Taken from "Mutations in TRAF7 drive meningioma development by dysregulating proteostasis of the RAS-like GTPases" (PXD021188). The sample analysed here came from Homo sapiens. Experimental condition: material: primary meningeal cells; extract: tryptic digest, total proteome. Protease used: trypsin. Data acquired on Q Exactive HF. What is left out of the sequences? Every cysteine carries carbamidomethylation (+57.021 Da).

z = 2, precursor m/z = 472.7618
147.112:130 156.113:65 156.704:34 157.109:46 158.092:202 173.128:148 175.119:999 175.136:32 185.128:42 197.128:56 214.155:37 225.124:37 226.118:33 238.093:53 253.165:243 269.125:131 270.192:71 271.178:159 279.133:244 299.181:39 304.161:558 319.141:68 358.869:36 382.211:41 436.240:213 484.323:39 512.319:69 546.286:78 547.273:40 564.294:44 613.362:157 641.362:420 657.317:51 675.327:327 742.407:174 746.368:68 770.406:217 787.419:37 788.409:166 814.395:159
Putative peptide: IRELEER
Match probability: 70%
Ions assigned: 157.109 = y1-H2O, 158.092 = y1-NH3, 175.119 = y1, 253.165 = b2-NH3, 270.192 = b2, 304.161 = y2, 382.211 = b3-NH3, 484.323 = a4, 512.319 = b4, 546.286 = y4, 613.362 = a5, 641.362 = b5, 657.317 = y5-H2O, 675.327 = y5, 742.407 = a6, 770.406 = b6